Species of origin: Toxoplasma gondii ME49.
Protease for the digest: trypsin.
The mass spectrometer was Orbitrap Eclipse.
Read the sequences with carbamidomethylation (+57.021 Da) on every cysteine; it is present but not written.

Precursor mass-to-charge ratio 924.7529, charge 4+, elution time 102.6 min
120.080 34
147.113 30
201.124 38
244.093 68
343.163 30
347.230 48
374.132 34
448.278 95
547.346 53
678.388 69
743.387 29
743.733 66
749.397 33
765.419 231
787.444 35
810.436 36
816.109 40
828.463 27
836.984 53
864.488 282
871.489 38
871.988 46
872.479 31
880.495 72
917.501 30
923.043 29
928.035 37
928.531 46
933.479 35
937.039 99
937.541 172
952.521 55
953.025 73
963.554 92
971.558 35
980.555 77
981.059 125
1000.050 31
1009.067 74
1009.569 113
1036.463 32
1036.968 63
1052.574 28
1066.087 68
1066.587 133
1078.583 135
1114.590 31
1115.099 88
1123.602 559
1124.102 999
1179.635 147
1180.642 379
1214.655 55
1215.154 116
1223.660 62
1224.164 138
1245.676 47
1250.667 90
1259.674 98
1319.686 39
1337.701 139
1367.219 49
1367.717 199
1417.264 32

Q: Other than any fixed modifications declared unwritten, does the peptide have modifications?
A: No reportable modification.

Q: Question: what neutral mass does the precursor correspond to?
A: Evaluating 4 × (m/z − 1.00728) gives 3694.982 Da.

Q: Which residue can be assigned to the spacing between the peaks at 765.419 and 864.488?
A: The gap equals 99.069 and corresponds to valine (V), which has a residue mass of 99.068.

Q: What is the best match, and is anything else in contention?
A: ENVAAIGRPVERPIAVSLSGNDLSATDVVSMVTSIK
How sure: 0.90

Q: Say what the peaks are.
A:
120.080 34 unknown
147.113 30 y1
201.124 38 int(SL)
244.093 68 b2
343.163 30 b3
347.230 48 y3
374.132 34 int(SGND)
448.278 95 y4
547.346 53 y5
678.388 69 y6
743.387 29 unknown
743.733 66 unknown
749.397 33 b22^3
765.419 231 y7
787.444 35 b15^2
810.436 36 unknown
816.109 40 b24^3
828.463 27 b16-NH3^2
836.984 53 b16^2
864.488 282 y8
871.489 38 b17-H2O^2
871.988 46 b17-NH3^2
872.479 31 unknown
880.495 72 b17^2
917.501 30 unknown
923.043 29 unknown
928.035 37 b18-H2O^2
928.531 46 b18-NH3^2
933.479 35 unknown
937.039 99 b18^2
937.541 172 b18^2 isotope
952.521 55 unknown
953.025 73 unknown
963.554 92 y9
971.558 35 b19-H2O^2
980.555 77 b19^2
981.059 125 b19^2 isotope
1000.050 31 unknown
1009.067 74 b20^2
1009.569 113 b20^2 isotope
1036.463 32 unknown
1036.968 63 unknown
1052.574 28 unknown
1066.087 68 b21^2
1066.587 133 b21^2 isotope
1078.583 135 y10
1114.590 31 b22-H2O^2
1115.099 88 unknown
1123.602 559 b22^2
1124.102 999 b22^2 isotope
1179.635 147 y11
1180.642 379 unknown
1214.655 55 b24-H2O^2
1215.154 116 b24-NH3^2
1223.660 62 b24^2
1224.164 138 b24^2 isotope
1245.676 47 unknown
1250.667 90 y12
1259.674 98 unknown
1319.686 39 y13-H2O
1337.701 139 y13
1367.219 49 b27^2
1367.717 199 unknown
1417.264 32 unknown

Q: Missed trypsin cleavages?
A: No, none.

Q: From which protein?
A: Uncharacterized protein (TGME49_284620, S8FB83), residues 1672 to 1707.

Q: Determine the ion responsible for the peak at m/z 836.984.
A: That's b16^2 at m/z 836.984, in other words the first 16 residues (ENVAAIGRPVERPIAV), charge 2+.

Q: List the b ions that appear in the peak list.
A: b2, b3, b15, b16, b17, b18, b19, b20, b21, b22, b24 and b27.